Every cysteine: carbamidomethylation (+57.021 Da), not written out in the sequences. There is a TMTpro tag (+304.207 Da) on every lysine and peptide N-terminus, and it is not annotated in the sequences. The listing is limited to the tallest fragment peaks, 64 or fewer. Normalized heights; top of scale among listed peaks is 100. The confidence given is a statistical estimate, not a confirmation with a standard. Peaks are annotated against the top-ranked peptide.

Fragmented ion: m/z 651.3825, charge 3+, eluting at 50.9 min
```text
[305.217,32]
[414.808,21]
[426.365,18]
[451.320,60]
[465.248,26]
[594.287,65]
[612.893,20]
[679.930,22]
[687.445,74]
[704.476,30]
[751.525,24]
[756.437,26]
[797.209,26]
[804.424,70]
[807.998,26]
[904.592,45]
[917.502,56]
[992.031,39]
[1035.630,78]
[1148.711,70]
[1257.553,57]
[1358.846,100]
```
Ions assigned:
451.320 → y1 +K
704.476 → y3 +PR
904.592 → y5 +TV
1035.630 → y6 +M
1148.711 → y7 +I
1358.846 → y9 +PI
679.930 → y9^2
465.248 → b1 +C
594.287 → b2 +E
804.424 → b4 +PI
917.502 → b5 +I
687.445 → y3-NH3
First choice: CEPIIMTVPRK, 99%
Mods: only the fixed ones; Chemical formula: C74[13C]14H152N18[15N]4O22S2; Monoisotopic mass: 1951.1244 Da; Mass error: +0.6 ppm; Matched intensity: 71%

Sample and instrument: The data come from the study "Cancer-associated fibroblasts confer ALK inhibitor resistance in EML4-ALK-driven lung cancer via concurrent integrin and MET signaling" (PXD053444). Sample origin: Homo sapiens. Sample conditions: run type: fraction series; extract: whole proteome (no phospho-enrichment); tmt channels: vehicle (DMSO) or ALK inhibitor (AL1), monoculture or coculture with fibroblasts, 4 replicates each; fraction: 20. Digestion enzyme: trypsin. Spectra from Q Exactive.